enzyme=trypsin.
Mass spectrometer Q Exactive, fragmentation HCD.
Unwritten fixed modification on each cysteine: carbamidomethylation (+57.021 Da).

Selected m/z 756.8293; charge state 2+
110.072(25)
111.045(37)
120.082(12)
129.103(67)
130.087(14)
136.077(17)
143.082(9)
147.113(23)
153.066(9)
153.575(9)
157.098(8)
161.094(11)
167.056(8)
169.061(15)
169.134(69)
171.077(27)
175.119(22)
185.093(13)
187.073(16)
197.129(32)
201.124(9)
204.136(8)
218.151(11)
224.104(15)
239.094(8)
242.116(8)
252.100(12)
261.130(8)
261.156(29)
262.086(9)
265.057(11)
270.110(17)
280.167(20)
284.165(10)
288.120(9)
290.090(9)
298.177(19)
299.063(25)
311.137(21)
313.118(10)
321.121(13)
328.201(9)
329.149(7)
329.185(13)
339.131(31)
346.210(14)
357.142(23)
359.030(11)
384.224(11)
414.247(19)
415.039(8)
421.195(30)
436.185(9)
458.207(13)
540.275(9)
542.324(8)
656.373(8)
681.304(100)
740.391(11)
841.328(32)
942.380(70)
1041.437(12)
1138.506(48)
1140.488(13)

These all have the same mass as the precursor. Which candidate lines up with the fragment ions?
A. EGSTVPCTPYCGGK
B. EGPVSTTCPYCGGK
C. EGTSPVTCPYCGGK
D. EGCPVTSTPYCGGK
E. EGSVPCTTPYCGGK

Candidate C, EGTSPVTCPYCGGK.

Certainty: firm
Peaks accounted for: 129.103 -> y1-18, 130.087 -> y1-17, 136.077 -> imm. Y, 147.113 -> y1, 169.061 -> b2-18, 187.073 -> b2, 204.136 -> y2, 261.156 -> y3, 270.110 -> b3-18, 280.167 -> PVT-18 internal, 288.120 -> b3, 298.177 -> PVT internal, 357.142 -> b4-18, 458.207 -> PVTC internal, 681.304 -> y6, 841.328 -> y7, 942.380 -> y8, 1041.437 -> y9, 1138.506 -> y10